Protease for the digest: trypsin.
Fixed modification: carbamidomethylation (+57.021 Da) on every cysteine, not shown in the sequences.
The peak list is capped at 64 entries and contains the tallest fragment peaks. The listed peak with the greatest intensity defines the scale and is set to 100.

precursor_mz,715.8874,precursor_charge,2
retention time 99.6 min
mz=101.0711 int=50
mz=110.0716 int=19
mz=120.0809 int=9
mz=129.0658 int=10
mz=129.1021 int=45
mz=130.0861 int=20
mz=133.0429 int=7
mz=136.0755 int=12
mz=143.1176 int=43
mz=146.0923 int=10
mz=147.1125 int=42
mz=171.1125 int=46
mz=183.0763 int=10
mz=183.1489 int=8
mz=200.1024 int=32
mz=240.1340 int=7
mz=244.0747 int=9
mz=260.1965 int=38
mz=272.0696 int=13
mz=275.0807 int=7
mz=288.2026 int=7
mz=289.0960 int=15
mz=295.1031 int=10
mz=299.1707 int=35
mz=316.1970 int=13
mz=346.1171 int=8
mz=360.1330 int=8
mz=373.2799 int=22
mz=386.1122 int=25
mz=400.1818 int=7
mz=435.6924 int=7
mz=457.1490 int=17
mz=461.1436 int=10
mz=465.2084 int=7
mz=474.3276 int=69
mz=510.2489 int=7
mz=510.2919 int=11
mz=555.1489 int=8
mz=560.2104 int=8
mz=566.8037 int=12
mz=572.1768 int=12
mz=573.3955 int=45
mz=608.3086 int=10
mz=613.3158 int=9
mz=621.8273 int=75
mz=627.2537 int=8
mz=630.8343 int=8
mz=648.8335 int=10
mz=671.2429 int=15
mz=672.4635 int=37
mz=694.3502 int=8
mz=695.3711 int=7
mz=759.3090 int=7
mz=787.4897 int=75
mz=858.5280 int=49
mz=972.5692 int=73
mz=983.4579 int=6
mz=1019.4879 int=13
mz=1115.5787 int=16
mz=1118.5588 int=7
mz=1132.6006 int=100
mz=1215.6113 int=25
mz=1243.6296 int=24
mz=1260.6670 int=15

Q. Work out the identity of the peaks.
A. 147.11 [y1], 260.20 [y2], 373.28 [y3], 474.33 [y4], 573.40 [y5], 672.46 [y6], 787.49 [y7], 858.53 [y8], 972.57 [y9], 1132.60 [y10], 566.80 [y10^2+], 1260.67 [y11], 630.83 [y11^2+], 171.11 [b2], 299.17 [b3], 759.31 [b7], 129.10 [y1-H2O], 130.09 [y1-NH3], 1115.58 [y10-NH3], 1243.63 [y11-NH3], 621.83 [y11-H2O^2+], 627.25 [b6-NH3], 143.12 [a2], 200.10 [AQ internal], 275.08 [CN internal], 289.10 [QC internal], 346.12 [CNA internal], 360.13 [AQC internal], 400.18 [NADV internal], 461.14 [CNAD internal], 101.07 [imm(Q)], 133.04 [imm(C(cam))]

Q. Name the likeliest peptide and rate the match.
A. VAQCNADVVTLIK (prob. 99%)

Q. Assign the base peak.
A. The ion y10 gives the peak at m/z 1132.6006; it corresponds to the last 10 residues (CNADVVTLIK), charge 1+.

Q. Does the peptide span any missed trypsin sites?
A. No.

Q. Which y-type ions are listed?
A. y1, y2, y3, y4, y5, y6, y7, y8, y9, y10 and y11.

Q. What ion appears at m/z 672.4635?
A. m/z 672.4635 represents y6, namely the last 6 residues (VVTLIK), charge 1+.